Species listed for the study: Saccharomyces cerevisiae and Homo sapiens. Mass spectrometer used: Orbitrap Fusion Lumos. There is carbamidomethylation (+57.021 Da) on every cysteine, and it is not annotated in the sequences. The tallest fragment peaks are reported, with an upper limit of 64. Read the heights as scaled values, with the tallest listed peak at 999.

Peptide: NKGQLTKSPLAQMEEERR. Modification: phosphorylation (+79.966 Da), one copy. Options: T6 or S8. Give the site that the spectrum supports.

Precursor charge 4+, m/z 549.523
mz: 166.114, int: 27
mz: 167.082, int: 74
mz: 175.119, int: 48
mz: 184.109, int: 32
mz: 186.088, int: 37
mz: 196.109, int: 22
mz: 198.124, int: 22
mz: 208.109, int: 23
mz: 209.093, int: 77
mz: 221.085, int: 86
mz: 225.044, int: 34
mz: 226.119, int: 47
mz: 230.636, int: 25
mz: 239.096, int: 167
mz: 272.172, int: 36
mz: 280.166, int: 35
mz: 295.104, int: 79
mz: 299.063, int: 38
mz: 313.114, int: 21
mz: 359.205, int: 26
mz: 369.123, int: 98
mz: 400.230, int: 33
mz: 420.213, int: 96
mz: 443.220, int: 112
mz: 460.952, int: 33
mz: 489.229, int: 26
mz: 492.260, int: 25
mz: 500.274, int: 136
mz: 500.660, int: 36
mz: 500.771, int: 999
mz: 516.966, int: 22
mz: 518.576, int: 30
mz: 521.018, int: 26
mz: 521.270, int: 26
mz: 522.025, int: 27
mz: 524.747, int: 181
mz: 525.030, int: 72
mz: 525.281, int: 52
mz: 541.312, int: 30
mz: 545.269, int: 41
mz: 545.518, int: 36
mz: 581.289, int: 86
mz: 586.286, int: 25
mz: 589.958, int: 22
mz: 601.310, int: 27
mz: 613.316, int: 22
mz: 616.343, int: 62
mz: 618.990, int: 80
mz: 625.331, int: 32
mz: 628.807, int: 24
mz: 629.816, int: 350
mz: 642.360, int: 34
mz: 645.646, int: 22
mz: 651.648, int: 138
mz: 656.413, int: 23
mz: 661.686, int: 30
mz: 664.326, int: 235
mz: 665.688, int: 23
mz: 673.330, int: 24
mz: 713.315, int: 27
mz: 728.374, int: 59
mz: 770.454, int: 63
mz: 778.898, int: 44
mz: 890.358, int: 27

It sits on S8: NKGQLTKS(ph)PLAQMEEERR. Ion evidence (y12^3 at 518.576, b6 at 642.360 and b7 at 770.454) fits S8, not T6.

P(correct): 99%
Peak assignments: y2^2 at 166.114; y1 at 175.119; GQ internal at 186.088; b2-NH3 at 226.119; y3^2 at 230.636; a3 at 272.172; y10^3 at 420.213; y7^2 at 489.229; y12^3 at 518.576; y17^4 at 521.018; y17^4 13C at 521.270; y8^2 at 524.747; precursor-H3PO4^4 at 525.030; precursor-H3PO4^4 13C at 525.281; b5 at 541.312; precursor-NH3^4 at 545.269; precursor-NH3^4 13C at 545.518; y9^2 at 581.289; y14^3 at 589.958; b11-NH3^2 at 601.310; b6-NH3 at 625.331; y10^2 at 629.816; b6 at 642.360; y16^3 at 651.648; y11-H3PO4^2 at 664.326; y11^2 at 713.315; y12-H3PO4^2 at 728.374; b7 at 770.454; y13-H3PO4^2 at 778.898